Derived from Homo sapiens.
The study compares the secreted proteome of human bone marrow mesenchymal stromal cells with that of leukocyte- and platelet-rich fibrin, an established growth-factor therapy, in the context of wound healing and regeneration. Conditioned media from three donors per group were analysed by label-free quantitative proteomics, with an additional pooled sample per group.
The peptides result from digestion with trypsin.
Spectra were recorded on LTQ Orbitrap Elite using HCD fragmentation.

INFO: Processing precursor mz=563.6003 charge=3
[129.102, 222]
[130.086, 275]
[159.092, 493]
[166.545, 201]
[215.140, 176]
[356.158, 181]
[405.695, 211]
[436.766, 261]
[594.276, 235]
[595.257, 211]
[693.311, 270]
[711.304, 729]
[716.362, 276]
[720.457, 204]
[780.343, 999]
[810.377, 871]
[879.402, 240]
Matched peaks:
129.102: y1-H2O+
130.086: y1-NH3+
159.092: imm. W
356.158: b7++
405.695: b8++
594.276: y4+
711.304: b7+
780.343: y5+
810.377: b8+
879.402: y6+
Rank 1: KHGTDDGVVWM[Oxidation]NWK
How sure: about even
Also possible: KHGTDDGVVWMNW[Oxidation]K (less likely)
Protein: Fibrinogen beta chain (FGB, P02675)
Organism: Homo sapiens